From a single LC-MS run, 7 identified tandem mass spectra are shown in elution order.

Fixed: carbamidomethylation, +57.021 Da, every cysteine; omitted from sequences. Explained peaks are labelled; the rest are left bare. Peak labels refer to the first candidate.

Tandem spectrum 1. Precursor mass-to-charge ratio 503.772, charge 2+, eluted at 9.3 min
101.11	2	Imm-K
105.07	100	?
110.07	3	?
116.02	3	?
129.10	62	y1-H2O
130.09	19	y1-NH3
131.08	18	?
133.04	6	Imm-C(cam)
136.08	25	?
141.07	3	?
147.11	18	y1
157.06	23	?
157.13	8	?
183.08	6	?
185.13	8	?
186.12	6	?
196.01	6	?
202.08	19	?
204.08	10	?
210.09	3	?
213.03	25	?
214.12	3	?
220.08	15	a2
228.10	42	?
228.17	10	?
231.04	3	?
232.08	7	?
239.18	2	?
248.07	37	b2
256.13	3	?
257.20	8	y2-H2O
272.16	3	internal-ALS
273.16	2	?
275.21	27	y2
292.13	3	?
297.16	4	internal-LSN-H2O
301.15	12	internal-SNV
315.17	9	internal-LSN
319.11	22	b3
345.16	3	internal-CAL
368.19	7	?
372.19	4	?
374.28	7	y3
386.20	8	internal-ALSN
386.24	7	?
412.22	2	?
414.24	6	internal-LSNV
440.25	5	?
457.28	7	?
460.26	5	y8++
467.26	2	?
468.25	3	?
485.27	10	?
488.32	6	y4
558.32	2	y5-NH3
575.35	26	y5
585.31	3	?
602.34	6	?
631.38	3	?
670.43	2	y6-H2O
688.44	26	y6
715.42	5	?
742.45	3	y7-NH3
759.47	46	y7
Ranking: {"SCALSNVKK": "near certain, 99%"}
Residues whose order the peaks leave open: none

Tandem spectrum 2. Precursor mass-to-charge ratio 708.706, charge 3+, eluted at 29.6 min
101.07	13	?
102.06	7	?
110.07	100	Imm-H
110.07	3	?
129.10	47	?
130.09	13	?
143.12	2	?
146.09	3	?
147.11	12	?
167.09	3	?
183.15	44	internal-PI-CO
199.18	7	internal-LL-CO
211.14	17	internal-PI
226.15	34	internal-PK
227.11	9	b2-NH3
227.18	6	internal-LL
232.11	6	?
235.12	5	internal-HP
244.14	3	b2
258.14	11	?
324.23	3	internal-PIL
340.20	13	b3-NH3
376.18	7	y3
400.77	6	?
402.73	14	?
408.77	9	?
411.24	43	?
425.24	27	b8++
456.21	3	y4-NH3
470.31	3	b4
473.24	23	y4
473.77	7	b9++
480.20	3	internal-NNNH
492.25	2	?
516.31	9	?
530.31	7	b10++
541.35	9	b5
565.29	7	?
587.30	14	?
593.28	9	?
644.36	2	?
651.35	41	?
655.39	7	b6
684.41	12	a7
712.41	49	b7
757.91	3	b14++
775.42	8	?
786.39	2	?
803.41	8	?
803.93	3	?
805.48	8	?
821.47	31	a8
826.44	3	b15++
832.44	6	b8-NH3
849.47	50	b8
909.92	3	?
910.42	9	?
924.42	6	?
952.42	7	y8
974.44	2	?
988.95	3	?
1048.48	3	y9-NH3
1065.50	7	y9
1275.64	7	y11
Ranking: {"SRLLANGHPILNNNHPKND": "near certain, 99%"}
Residues whose order the peaks leave open: S1-R2, K17-D19

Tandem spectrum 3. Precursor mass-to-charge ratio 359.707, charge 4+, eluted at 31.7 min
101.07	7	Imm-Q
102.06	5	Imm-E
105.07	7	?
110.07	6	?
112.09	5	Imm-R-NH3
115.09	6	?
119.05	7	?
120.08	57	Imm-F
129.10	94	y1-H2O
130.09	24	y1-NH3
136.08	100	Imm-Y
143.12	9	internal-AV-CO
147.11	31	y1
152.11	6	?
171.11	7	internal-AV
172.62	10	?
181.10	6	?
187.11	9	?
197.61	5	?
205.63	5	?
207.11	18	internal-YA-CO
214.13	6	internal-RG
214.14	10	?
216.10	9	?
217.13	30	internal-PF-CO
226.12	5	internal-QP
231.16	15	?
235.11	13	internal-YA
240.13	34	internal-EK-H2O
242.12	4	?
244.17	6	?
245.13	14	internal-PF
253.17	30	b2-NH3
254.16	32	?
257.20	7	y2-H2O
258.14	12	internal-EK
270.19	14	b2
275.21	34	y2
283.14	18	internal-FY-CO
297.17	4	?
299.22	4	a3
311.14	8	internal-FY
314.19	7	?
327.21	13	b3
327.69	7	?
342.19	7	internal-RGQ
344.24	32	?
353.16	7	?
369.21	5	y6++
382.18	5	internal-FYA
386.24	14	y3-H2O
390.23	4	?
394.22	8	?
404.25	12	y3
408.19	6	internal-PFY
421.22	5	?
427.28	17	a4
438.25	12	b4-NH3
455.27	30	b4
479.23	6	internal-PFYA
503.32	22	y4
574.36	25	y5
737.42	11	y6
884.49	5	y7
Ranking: {"LRGQPFYAVEKK": "near certain, 99%"}
Residues whose order the peaks leave open: L1-R2

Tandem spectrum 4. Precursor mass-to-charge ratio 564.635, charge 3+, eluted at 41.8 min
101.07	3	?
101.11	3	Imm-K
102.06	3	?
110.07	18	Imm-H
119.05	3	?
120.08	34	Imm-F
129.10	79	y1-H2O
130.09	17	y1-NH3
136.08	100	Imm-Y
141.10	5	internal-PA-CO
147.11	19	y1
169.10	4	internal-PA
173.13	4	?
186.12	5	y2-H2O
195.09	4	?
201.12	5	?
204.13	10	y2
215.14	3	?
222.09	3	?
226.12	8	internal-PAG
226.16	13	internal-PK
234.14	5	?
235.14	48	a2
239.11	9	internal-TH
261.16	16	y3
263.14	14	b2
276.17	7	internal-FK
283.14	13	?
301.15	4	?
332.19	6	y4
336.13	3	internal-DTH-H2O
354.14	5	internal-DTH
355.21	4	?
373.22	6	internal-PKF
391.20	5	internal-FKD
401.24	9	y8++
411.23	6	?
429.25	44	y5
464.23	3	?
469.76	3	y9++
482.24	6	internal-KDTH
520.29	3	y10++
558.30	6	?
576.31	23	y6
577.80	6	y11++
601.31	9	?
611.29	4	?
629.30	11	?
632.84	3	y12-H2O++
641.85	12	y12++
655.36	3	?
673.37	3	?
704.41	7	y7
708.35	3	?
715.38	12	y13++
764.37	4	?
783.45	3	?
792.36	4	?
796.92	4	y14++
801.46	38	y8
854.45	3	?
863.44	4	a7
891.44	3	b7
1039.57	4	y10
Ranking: {"VYFKDTHPKFPAGGK": "near certain, 99%"}
Residues whose order the peaks leave open: none

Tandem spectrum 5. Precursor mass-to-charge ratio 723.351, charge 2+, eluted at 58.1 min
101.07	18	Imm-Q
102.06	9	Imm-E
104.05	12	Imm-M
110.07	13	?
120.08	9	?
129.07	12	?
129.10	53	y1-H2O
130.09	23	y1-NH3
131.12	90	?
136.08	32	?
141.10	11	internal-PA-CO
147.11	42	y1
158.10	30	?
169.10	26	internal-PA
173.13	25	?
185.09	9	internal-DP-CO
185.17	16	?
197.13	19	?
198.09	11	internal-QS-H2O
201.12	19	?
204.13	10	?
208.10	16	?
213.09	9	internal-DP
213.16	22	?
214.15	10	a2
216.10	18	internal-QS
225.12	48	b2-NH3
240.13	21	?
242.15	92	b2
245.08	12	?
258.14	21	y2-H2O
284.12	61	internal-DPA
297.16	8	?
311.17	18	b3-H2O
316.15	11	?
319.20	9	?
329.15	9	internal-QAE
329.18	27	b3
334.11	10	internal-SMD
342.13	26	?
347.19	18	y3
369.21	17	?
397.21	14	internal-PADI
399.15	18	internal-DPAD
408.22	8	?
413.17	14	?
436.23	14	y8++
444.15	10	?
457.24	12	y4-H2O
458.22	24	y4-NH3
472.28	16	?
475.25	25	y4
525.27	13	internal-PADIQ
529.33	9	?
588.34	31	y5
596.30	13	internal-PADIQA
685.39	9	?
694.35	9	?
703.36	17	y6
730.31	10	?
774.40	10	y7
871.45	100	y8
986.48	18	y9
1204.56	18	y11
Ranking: {"IQSMDPADIQAEK": "near certain, 99%"}
Residues whose order the peaks leave open: I1-Q2, A11-E12

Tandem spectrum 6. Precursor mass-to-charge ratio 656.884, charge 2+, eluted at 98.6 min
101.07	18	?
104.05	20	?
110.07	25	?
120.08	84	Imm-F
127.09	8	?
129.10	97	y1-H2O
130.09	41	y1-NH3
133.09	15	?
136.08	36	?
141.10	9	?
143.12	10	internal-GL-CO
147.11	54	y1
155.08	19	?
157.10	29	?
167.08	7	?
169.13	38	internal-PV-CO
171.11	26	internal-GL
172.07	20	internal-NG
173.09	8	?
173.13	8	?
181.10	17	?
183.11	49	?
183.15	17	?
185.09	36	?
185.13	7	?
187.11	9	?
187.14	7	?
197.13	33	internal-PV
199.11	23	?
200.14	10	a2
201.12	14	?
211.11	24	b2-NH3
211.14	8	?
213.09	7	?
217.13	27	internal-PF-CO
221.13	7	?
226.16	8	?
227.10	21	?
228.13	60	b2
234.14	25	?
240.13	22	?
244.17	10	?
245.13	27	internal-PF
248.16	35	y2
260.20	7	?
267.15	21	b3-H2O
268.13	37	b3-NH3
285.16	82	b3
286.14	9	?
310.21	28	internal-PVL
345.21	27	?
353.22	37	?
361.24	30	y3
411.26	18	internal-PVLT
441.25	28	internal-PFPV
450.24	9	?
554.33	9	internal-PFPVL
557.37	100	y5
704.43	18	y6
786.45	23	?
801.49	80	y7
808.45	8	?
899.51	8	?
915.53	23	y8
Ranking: {"LNGLNPFPVLTK": "near certain, 99%"}
Residues whose order the peaks leave open: L1-N2, P8-V9

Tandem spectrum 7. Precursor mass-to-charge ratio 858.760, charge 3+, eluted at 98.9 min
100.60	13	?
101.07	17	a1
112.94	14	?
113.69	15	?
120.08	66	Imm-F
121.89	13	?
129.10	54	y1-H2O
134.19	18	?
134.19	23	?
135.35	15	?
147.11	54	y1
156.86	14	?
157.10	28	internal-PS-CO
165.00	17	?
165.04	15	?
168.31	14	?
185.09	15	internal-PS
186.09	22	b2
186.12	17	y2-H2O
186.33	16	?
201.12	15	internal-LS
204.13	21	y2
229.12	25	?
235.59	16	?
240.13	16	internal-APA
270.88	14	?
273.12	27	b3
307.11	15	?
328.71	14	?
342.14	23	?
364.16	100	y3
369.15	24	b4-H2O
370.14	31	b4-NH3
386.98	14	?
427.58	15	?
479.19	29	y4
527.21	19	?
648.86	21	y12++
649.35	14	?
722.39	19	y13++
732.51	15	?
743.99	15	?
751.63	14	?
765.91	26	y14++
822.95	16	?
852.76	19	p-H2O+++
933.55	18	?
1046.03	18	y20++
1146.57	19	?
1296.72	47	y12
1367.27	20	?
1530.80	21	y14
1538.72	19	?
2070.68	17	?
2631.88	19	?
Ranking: {"QGSNPSGSDTLSFPLLRAPAVDCGK": "very likely, 90%"}
Residues whose order the peaks leave open: Q1-G2, N4-P5, S6-L11, P14-V21

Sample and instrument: Sample origin: Mus musculus. Conditions of this sample: fraction: SAX fraction pH 11. Proteolysis: trypsin. Spectra were acquired by HCD fragmentation.